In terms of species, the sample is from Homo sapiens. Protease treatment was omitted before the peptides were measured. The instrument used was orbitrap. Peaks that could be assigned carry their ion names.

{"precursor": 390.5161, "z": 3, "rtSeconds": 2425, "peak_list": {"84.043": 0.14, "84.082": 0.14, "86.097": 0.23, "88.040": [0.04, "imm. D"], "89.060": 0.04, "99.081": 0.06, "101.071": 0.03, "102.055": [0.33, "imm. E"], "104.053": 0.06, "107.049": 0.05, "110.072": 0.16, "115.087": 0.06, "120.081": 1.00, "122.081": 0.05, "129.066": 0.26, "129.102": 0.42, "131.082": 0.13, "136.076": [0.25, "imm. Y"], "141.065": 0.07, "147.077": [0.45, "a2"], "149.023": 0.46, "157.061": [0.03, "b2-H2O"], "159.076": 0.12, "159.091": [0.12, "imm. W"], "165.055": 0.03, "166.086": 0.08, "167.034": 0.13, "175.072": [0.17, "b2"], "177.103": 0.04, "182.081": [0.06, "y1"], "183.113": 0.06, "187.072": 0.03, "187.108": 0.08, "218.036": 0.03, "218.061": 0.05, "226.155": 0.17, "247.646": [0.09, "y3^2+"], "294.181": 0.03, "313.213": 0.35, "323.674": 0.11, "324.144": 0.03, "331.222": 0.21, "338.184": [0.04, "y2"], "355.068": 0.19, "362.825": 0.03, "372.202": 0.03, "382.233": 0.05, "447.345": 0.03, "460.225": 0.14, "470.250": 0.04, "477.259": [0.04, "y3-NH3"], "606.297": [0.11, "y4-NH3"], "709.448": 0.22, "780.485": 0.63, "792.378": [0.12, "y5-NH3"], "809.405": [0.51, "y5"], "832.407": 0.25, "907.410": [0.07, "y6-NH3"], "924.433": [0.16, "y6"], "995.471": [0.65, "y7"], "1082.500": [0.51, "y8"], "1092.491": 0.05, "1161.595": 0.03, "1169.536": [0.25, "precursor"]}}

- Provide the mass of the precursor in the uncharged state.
  Result 1168.526 Da; calc: (m/z − 1.00728) × 3.

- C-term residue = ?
  Tyrosine (Y).

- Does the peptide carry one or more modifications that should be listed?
  None.

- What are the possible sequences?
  {"SSADWERRY": "99%"}

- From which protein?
  P protein (OCA2, Q04671), residues 130 to 138.